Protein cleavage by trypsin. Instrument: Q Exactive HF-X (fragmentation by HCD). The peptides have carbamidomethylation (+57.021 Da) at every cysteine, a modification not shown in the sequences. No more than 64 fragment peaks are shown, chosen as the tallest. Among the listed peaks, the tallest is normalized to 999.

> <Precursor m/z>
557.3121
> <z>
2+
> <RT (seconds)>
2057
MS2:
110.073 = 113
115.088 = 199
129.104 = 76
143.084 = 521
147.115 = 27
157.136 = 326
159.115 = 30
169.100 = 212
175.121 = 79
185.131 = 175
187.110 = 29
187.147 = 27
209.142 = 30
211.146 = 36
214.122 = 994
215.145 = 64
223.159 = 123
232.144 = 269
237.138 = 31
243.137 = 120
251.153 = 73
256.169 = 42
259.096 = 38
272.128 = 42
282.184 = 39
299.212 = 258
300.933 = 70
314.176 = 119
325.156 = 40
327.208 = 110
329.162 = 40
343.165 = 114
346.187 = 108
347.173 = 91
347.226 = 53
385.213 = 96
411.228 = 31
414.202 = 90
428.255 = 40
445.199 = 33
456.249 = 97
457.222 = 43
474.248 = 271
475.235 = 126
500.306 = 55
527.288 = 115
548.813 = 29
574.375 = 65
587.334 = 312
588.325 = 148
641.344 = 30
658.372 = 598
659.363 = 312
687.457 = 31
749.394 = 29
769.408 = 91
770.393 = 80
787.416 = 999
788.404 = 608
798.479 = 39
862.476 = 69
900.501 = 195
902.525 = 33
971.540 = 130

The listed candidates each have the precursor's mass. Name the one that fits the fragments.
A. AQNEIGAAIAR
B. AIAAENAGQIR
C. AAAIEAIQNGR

C, sequence AAAIEAIQNGR. How many b and y ions match? 1 for A, 7 for B and 14 for C.

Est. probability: 0.99
Fragment matches:
115.09	a2+
143.08	b2+
157.14	internal AI-CO
175.12	y1+
185.13	internal AI
214.12	b3+
232.14	y2+
243.14	internal IE
256.17	internal AAI
299.21	a4+
314.18	internal AIE
327.21	b4+
329.16	y3-NH3+
346.19	y3+
385.21	internal AAIE
428.26	a5+
456.25	b5+
457.22	y4-NH3+
474.25	y4+
527.29	b6+
587.33	y5+
641.34	y6-NH3+
658.37	y6+
769.41	y7-H2O+
770.39	y7-NH3+
787.42	y7+
900.50	y8+
971.54	y9+